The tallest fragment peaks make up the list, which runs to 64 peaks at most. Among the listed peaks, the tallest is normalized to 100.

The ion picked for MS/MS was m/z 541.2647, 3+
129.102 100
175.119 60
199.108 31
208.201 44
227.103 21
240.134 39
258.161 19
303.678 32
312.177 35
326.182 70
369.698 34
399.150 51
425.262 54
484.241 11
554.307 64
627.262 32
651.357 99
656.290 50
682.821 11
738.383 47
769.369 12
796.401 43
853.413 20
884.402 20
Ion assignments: none
Top candidate: no peptide assigned

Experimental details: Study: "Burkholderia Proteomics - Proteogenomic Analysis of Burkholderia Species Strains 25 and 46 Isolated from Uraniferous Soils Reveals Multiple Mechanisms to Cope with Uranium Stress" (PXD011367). The sample material stems from Burkholderia sp. H5.7(2011). Two Burkholderia strains isolated from uranium-contaminated soil were grown in microcosms with or without uranyl nitrate to study how they cope with uranium stress. Cell proteomes from treated and untreated cultures at day 1, the time of maximum uranium depletion, were compared by label-free shotgun proteomics alongside genome sequencing. Sample details: strain: SRS-46; genome: SAMN08567954; material: cells; treatment: untreated (no uranium); dose: 0 µM uranium; time: 1 day; medium: 4 M medium with 0.04% yeast extract. Peptides were produced with trypsin as the protease. Which instrument? Q Exactive.